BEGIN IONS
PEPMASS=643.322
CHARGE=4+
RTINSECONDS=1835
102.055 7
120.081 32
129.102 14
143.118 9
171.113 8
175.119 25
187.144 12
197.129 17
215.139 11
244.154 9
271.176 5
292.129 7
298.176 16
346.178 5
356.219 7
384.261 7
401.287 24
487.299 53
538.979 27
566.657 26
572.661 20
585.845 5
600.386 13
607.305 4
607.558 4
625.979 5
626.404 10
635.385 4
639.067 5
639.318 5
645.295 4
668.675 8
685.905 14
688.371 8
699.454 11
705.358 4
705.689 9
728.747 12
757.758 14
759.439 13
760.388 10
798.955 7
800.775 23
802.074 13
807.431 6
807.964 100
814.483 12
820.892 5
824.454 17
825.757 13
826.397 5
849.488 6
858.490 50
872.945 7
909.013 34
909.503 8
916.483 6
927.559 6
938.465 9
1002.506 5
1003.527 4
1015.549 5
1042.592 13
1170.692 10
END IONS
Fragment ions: y5 = 688.371, y13++ = 807.431, y14++ +M = 872.945, y15++ +M = 938.465, y15+++ = 625.979, y16++ +K = 1002.506, y16+++ = 668.675, y18+++ +FQ = 760.388, y19++++ +F = 607.305, b3 +SGF = 292.129, b7 = 826.397, b14++ = 820.892, y1-H2O = 129.102, precursor-NH3++++ = 639.067, immonium E = 102.055, immonium F = 120.081, y19++++ isotope = 607.558, precursor-NH3++++ isotope = 639.318
Match: SGFFQKMMEQQRAALEEQQRK 90%
Share of listed intensity explained: 17% | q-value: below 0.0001 | Taxon: Akkermansia muciniphila | Observed mass: 2569.259 Da | Order not shown by the fragments: S1-G2, F4-Q5, E9-A14, L15-E16, E17-K21
Further peaks fit a co-eluting peptide: ITTPFTVKDIDVLPSKR (3+, m/z 644.04): y1 = 175.119, b2 = 215.139, y4 = 487.299, y5 = 600.386, y6 = 699.454, y7 = 814.483, y8 = 927.559, y9 = 1042.592, y10 = 1170.692

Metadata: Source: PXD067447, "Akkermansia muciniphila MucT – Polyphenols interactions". The sample material stems from Akkermansia muciniphila ATCC BAA-835. Protease for the digest: trypsin. Note that the data were acquired on Orbitrap Exploris 480 with HCD fragmentation.